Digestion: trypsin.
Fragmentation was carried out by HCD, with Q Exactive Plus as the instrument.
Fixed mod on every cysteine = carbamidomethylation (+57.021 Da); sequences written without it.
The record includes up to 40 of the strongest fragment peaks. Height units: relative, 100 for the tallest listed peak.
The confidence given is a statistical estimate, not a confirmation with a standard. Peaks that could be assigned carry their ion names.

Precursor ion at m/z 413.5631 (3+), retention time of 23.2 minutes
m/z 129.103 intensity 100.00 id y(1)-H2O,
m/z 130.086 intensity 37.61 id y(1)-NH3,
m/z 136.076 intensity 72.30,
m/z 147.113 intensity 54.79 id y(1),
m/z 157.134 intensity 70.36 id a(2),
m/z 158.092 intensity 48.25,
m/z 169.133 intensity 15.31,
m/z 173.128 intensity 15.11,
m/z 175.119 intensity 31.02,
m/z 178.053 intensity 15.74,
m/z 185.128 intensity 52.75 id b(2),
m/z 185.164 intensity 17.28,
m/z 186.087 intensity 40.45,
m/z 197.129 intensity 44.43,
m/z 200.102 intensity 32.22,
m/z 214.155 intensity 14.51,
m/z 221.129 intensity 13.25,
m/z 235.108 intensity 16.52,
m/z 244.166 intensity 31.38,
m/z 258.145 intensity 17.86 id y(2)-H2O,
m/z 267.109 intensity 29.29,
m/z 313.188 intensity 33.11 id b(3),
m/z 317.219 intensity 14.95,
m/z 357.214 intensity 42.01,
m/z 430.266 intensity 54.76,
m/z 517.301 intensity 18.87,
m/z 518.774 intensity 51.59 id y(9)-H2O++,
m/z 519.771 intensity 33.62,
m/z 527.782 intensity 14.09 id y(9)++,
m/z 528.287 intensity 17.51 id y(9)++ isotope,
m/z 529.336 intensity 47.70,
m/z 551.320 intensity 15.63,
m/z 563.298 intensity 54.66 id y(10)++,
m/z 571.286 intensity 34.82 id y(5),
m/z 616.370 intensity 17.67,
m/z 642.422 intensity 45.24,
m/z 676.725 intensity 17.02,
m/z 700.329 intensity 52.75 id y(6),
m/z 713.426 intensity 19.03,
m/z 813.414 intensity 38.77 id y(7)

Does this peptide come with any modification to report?
No, none.

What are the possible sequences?
LAQLLESAHEK (99%)

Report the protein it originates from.
Transketolase (tkt-1, Q556J0), residues 327 to 337.

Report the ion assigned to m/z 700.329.
The peak at m/z 700.329 is y(6): the last 6 residues (ESAHEK), charge 1+.

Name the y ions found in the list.
y1, y5, y6, y7, y9 and y10.

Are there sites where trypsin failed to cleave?
Missed sites: 0.